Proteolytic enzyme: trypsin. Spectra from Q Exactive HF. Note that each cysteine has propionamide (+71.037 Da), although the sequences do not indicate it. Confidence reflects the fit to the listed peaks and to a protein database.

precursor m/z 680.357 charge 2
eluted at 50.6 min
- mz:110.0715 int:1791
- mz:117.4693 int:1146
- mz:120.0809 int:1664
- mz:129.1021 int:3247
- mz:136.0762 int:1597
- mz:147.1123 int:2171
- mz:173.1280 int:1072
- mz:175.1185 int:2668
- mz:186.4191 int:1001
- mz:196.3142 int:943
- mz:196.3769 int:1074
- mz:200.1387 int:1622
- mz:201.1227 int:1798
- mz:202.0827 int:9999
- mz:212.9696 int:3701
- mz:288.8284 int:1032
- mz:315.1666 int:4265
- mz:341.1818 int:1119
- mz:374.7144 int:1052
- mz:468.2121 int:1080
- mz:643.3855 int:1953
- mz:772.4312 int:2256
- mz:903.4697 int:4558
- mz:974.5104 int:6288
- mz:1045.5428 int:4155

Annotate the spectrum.
202.08 b2
974.51 y8
903.47 y7
315.17 b3
1045.54 y9
175.12 y1
772.43 y6
643.39 y5

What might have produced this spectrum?
  SNLAAMEQQIVR: 0.99

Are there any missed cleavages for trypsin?
None were missed.

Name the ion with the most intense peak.
Peak at m/z 202.0827, assigned b2: the first 2 residues (SN), charge 1+.

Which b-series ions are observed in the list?
b2 and b3.

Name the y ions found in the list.
y1, y5, y6, y7, y8 and y9.